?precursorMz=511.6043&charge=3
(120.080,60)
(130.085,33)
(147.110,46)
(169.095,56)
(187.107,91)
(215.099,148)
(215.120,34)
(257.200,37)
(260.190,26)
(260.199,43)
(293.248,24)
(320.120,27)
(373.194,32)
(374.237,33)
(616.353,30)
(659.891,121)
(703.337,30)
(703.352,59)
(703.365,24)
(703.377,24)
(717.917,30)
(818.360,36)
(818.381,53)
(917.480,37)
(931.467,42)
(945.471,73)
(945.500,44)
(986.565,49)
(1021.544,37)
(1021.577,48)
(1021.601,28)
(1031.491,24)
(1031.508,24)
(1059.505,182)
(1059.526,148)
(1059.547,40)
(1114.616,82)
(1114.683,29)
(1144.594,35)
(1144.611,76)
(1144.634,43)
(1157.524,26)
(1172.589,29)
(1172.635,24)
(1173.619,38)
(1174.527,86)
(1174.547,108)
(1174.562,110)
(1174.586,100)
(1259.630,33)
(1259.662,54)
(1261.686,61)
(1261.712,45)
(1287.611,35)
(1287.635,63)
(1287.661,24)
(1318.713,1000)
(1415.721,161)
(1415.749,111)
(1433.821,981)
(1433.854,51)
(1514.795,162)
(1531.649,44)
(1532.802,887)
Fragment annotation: [(120.080, "Imm-F"), (130.085, "y1-NH3"), (147.110, "y1"), (187.107, "a2"), (215.099, "b2"), (260.199, "y2"), (320.120, "internal-DGF"), (374.237, "y3"), (986.565, "y8"), (1114.616, "y9"), (1261.686, "y10"), (1318.713, "y11"), (1415.721, "y12-H2O"), (1532.802, "prec")]
Assignment: VDGFQVRDIENLK, 0.99
Modified residues: none
Mass error: -5.5 ppm
Explained intensity: 43%
Source protein: Amino acid transporter heavy chain SLC3A2 (SLC3A2, P08195)
Position in protein: 342-354
Observed mass: 1531.791 Da
Residues whose order the peaks leave open: V1-D2, V6-E10

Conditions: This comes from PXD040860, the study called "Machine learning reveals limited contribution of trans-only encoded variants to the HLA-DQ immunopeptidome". The sample was obtained from Homo sapiens. Sample conditions: run type: fraction series; strain: IHW09072; material: HLA-homozygous B lymphoblastoid cells; medium: RPMI with 15% fetal bovine serum and sodium pyruvate; extract: HLA-DQ-bound peptides (SPVL3 antibody affinity eluate); fraction: RP-HPLC fraction 21. The experiment did not involve protease digestion of the sample. The mass spectrometer was TripleTOF 5600.